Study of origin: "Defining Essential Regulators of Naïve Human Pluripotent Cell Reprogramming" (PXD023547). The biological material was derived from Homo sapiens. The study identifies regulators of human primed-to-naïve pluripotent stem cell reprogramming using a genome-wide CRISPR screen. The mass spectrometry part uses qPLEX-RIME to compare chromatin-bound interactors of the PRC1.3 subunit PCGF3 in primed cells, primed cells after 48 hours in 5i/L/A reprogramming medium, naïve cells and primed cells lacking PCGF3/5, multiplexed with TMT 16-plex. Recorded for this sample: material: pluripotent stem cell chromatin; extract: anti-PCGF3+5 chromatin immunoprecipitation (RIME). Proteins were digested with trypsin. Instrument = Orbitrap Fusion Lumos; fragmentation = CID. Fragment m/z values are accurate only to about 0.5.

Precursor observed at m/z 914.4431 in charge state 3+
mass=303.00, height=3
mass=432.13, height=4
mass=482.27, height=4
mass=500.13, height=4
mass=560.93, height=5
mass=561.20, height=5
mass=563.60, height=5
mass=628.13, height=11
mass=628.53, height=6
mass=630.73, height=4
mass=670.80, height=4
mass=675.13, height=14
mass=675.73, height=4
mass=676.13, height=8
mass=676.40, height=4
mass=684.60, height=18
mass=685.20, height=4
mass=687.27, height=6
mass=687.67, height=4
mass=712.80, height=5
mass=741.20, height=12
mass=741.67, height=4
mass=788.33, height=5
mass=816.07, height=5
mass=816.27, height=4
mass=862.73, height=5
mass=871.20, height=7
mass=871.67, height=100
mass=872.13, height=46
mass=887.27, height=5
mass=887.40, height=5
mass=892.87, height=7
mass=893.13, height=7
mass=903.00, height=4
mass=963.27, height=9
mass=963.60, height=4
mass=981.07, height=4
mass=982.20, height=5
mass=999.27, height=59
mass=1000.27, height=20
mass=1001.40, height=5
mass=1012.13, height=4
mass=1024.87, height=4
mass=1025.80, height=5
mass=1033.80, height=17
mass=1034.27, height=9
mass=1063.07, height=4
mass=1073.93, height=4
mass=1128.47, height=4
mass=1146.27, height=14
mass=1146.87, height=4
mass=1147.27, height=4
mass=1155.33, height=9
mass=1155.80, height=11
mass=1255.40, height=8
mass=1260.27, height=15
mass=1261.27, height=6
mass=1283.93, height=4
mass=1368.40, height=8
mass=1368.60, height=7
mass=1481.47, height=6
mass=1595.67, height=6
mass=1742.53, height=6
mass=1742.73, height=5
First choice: [+304.2071]-DQQS[-18.0106]AFYEILNM[+15.9949]PNLNEEQR
Confidence: 60%
Other possibilities: [+304.2071]-D[-18.0106]QQSAFYEILNM[+15.9949]PNLNEEQR (25%)
These differ only in where the modification sits.
Species: Staphylococcus aureus; Neutral mass: 2740.307 Da
Peak labels, assuming the first:
b12^2	871.67
y8	999.27
y8 13C	1000.27
b9^2	684.60
y10	1260.27
y9	1146.27
y5	675.13
b10^2	741.20
b8^2	628.13
b17^2	1155.80
b15^2	1034.27
b6 or y15^2	963.27
b8	1255.40
b9	1368.40
b10	1481.47
y11^2	687.27
b11	1595.67
b12	1742.53
y10 13C	1261.27
y8-NH3	982.20
b12-H2O^2	862.73
y4	561.20
b5	816.07
b19^2	1283.93
y8^2	500.13
y3	432.13
y10^2	630.73
y2	303.00